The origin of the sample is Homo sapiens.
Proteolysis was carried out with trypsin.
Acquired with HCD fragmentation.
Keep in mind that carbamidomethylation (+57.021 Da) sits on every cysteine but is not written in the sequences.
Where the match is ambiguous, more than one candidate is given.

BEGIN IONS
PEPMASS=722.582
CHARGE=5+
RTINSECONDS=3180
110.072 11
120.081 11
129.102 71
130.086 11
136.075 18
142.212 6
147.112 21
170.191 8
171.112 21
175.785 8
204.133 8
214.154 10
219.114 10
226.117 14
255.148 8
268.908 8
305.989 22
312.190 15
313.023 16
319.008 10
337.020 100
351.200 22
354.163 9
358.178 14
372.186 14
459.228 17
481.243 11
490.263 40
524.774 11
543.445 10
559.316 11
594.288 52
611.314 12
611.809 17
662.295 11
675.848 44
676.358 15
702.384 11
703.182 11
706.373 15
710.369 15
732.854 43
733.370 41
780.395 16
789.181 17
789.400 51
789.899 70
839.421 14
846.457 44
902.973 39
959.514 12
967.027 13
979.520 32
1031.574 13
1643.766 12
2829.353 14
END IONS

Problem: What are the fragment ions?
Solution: y1 +K at 147.112, y2 +G at 204.133, y3 +F at 351.200, y5 +NE at 594.288, y9 at 979.520, y9^2 at 490.263, y12^2 +GAD at 611.809, y13^2 +K at 675.848, y14^2 +D at 733.370, y15^2 +L at 789.899, y16^2 +L at 846.457, y18^2 +QL at 967.027, b3 +TPL at 312.190, b4 +M(ox) at 459.228, b13^2 at 732.854, b14^2 +L at 789.400, b16^2 +VQ at 902.973, b17^2 +L at 959.514, y1-H2O at 129.102, y1-NH3 at 130.086, b6-H2O at 611.314, b14-H2O^2 at 780.395, a2 at 171.112, internal PLM(ox) at 358.178, internal KNE at 372.186, immonium H at 110.072, immonium F at 120.081

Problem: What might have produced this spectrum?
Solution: TPLM(ox)VAVLNNHEELVQLLLDKGADASVKNEFGK - confident